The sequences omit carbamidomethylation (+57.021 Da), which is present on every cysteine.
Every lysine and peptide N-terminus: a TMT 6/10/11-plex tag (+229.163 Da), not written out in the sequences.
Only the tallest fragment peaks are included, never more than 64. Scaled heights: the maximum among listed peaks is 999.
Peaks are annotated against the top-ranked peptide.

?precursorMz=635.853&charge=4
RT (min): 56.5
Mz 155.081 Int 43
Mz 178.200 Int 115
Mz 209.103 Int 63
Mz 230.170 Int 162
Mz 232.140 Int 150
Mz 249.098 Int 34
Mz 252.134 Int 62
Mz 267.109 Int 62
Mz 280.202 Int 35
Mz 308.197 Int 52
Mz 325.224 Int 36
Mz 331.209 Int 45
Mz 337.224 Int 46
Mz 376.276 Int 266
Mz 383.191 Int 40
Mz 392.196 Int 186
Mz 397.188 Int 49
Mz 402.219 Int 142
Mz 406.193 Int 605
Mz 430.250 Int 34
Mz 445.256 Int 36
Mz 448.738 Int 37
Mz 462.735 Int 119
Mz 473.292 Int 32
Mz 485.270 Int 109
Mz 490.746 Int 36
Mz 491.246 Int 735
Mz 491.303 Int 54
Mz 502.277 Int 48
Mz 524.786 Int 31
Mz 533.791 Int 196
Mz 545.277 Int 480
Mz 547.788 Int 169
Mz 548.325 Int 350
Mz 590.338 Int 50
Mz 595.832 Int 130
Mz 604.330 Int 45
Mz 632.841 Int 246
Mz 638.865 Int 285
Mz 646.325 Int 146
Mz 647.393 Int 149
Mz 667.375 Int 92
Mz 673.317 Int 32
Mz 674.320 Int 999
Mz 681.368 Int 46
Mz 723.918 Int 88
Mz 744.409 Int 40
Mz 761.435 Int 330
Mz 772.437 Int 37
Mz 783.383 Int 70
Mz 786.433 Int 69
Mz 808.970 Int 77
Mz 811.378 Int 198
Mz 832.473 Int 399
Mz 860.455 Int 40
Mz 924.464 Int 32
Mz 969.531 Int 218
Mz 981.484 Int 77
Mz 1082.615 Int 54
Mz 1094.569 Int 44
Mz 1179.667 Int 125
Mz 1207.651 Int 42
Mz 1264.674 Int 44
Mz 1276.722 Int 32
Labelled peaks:
376.276 y1
491.303 y2
548.325 y3
647.393 y4
761.435 y5
832.473 y6
969.531 y7
485.270 y7^2+
1082.615 y8
1179.667 y9
590.338 y9^2+
1276.722 y10
638.865 y10^2+
667.375 y11^2+
445.256 y11^3+
723.918 y12^2+
808.970 y14^2+
430.250 b2
545.277 b3
674.320 b4
811.378 b5
406.193 b5^2+
924.464 b6
462.735 b6^2+
981.484 b7
491.246 b7^2+
1094.569 b8
547.788 b8^2+
1207.651 b9
604.330 b9^2+
1264.674 b10
632.841 b10^2+
681.368 b11^2+
786.433 b13^2+
473.292 y2-18
744.409 y5-17
397.188 b5-18^2+
646.325 a4
783.383 a5
155.081 int GP
209.103 int HA
249.098 int EH-18
252.134 int GPP
267.109 int EH
308.197 int PPI
230.170 tag ion
Putative peptide: AEDEHLGILGPPIHANVGDK
Chance of being right: 99%
Other contenders: none close
Share of listed intensity explained: 84%
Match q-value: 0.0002
Source protein: Ceruloplasmin (Cp, Q61147)
Neutral mass: 2539.383 Da
Order taken from the database: A1-E2

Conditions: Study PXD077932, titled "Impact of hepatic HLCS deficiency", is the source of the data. The sample analysed here came from Mus musculus. Conditions of this sample: run type: fraction series; material: liver; genotype: Hlcs floxed; time: 24 h fasted; tmt mix: eGFP-injected control and iCre-injected Hlcs liver knockout; fraction: 13. Digested with trypsin. Peptides were fragmented with HCD and the spectra were recorded on Orbitrap Fusion Lumos.